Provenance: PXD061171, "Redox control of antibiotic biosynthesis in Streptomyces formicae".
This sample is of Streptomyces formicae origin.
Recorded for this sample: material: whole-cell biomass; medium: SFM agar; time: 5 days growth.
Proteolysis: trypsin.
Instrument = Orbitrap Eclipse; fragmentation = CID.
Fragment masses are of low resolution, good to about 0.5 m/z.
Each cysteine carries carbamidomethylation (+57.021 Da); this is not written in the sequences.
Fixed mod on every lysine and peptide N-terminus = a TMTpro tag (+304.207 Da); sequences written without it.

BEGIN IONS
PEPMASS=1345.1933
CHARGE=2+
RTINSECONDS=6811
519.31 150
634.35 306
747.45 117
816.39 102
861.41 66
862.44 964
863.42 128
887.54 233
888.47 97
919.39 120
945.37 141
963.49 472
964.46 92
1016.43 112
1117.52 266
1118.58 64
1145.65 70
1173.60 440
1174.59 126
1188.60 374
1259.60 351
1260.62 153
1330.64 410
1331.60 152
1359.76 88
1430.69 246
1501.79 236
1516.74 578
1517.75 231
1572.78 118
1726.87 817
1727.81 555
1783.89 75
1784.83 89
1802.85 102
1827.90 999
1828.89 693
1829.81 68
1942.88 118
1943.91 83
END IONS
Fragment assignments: {"519.31": "b2", "634.35": "b3", "747.45": "b4", "816.39": "y6", "862.44": "b5", "863.42": "b5 13C", "887.54": "y7", "888.47": "y7 13C", "945.37": "b6-H2O", "963.49": "b6", "964.46": "b6 13C", "1016.43": "y8", "1117.52": "y9", "1118.58": "y9 13C", "1145.65": "a8", "1173.60": "b8", "1174.59": "b8 13C", "1188.60": "y10", "1259.60": "y11", "1260.62": "y11 13C", "1330.64": "y12", "1331.60": "y12 13C", "1359.76": "b9", "1430.69": "b10", "1501.79": "b11", "1516.74": "y13", "1517.75": "y13 13C", "1572.78": "b12", "1726.87": "y15", "1727.81": "y15 13C", "1802.85": "b14", "1827.90": "y16", "1828.89": "y16 13C", "1942.88": "y17", "1943.91": "y17 13C"}
Candidate sequences:
1. VDDLDTPIWAAATEAWQDVIR (50%)
2. VDDLDTPIWAAATEAWQDVLR (50%)